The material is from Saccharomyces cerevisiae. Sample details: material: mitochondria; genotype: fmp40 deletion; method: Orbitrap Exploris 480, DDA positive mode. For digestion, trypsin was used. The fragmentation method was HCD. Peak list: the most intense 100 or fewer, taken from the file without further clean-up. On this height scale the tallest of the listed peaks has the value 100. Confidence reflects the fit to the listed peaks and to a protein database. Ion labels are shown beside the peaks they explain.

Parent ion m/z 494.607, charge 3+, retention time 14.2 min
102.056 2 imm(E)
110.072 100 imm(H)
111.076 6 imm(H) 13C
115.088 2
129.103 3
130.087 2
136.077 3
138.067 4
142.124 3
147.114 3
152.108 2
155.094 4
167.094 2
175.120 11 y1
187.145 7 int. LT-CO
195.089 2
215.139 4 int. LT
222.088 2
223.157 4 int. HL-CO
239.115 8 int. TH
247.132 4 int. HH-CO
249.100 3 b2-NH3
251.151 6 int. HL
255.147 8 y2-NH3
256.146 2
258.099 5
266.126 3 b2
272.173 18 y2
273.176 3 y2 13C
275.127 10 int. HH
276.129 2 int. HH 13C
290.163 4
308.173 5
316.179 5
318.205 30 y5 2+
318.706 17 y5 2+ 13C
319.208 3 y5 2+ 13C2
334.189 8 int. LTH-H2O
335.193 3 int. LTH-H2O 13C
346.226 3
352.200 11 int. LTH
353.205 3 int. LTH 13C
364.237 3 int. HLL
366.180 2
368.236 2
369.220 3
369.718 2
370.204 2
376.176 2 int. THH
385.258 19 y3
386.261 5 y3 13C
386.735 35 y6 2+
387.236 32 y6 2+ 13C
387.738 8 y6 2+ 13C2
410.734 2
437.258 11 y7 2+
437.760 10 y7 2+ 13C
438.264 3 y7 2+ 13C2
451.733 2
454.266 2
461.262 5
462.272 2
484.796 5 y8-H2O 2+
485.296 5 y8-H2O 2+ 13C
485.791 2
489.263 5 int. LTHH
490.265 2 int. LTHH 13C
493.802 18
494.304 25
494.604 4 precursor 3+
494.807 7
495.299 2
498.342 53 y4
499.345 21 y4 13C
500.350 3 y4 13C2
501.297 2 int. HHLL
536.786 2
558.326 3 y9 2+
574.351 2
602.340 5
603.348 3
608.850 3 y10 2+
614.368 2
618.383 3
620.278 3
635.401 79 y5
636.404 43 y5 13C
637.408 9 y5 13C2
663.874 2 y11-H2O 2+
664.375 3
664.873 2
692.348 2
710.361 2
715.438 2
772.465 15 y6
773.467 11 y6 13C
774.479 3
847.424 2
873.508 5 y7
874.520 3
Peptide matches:
1. HQTELTHHLLPR - 99%
Modifications: none | Formula: C65H104N22O18 | Calculated mass: 1480.7899 Da | Explained intensity: 80% | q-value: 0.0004 | From protein: Cytochrome b-c1 complex subunit 7, mitochondrial (QCR7, P00128) | Residues: 79-90 | Precursor neutral mass: 1480.799 Da | Specificity: one end was not made by the enzyme